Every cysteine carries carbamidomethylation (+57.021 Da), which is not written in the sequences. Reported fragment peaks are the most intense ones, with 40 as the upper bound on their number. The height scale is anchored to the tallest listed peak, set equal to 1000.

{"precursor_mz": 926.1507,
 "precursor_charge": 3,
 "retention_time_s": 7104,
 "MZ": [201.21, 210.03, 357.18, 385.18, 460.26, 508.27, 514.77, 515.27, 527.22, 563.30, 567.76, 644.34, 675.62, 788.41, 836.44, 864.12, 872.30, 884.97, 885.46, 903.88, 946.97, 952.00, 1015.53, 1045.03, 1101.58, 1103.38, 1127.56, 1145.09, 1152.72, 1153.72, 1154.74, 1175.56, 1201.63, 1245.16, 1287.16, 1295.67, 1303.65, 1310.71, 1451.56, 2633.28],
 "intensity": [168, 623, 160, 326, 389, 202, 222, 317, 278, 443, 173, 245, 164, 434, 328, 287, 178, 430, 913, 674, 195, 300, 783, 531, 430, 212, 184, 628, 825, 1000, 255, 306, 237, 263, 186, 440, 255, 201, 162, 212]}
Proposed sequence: SVTSLSIADAKSAIEKCPGLVQTNMR (0.90)
Modified residues: only the fixed ones | Formula: C116H202N34O40S2 | Cleavages seen: 10 of 25 | Measured neutral mass: 2775.430 Da | Order not fixed by the main ion series: S1-V2, A8-D9, A10-E15, P18-R26
Annotated peaks:
mz,ion
1015.53,y9+
1145.09,y21++
1045.03,y19++
1295.67,y24++
1101.58,y20++
1175.56,y10+
952.00,y17++
864.12,y24+++
1245.16,y23++
1303.65,y11+
1201.63,y22++
508.27,y9++
1287.16,y24-NH3++
357.18,b4-H2O+

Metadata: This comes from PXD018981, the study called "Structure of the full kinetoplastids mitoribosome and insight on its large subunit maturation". The study's record names Leishmania tarentolae and Trypanosoma cruzi cruzi. enzyme=trypsin. The peptides were measured on Q Exactive.